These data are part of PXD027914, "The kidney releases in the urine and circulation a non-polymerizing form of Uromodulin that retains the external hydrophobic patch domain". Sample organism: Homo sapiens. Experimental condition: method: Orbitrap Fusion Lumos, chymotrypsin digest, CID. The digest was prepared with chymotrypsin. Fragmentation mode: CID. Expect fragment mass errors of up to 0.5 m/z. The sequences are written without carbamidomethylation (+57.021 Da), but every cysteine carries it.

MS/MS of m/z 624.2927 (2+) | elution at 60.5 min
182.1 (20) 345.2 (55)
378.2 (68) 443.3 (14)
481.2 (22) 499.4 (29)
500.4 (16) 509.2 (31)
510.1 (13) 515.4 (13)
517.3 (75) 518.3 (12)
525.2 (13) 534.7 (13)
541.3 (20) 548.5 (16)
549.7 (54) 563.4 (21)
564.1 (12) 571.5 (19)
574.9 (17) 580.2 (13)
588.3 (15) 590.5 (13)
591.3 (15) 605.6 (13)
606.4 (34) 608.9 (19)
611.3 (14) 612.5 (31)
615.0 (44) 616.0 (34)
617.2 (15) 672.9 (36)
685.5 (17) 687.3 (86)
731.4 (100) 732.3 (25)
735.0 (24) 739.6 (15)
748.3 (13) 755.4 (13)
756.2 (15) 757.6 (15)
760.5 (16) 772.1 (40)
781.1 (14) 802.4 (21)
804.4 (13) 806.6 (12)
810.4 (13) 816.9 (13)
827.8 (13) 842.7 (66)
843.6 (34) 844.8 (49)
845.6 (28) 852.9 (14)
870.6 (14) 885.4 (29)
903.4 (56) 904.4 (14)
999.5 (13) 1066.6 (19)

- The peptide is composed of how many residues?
  It has 12 residues.

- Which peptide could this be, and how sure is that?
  {"SSVTAADTAVYY": "confident"}

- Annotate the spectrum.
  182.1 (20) [y1] 345.2 (55) [y2]
378.2 (68) [?] 443.3 (14) [?]
481.2 (22) [?] 499.4 (29) [b6-H2O]
500.4 (16) [?] 509.2 (31) [?]
510.1 (13) [?] 515.4 (13) [y4]
517.3 (75) [b6] 518.3 (12) [b6 M+1]
525.2 (13) [?] 534.7 (13) [?]
541.3 (20) [?] 548.5 (16) [?]
549.7 (54) [?] 563.4 (21) [?]
564.1 (12) [?] 571.5 (19) [?]
574.9 (17) [?] 580.2 (13) [?]
588.3 (15) [?] 590.5 (13) [?]
591.3 (15) [?] 605.6 (13) [?]
606.4 (34) [?] 608.9 (19) [?]
611.3 (14) [?] 612.5 (31) [?]
615.0 (44) [precursor-H2O++] 616.0 (34) [?]
617.2 (15) [?] 672.9 (36) [?]
685.5 (17) [?] 687.3 (86) [?]
731.4 (100) [y6] 732.3 (25) [y6 M+1]
735.0 (24) [?] 739.6 (15) [?]
748.3 (13) [?] 755.4 (13) [?]
756.2 (15) [?] 757.6 (15) [?]
760.5 (16) [?] 772.1 (40) [?]
781.1 (14) [?] 802.4 (21) [y7]
804.4 (13) [b9] 806.6 (12) [?]
810.4 (13) [?] 816.9 (13) [?]
827.8 (13) [?] 842.7 (66) [?]
843.6 (34) [?] 844.8 (49) [?]
845.6 (28) [?] 852.9 (14) [?]
870.6 (14) [?] 885.4 (29) [b10-H2O]
903.4 (56) [b10] 904.4 (14) [b10 M+1]
999.5 (13) [?] 1066.6 (19) [b11]

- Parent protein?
  Immunoglobulin heavy variable 4-4 (IGHV4-4, A0A075B6R2), residues 103 to 114 (shared; other genes: 8).

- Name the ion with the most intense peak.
  Identity of m/z 731.4: y6 - the last 6 residues (DTAVYY), charge 1+.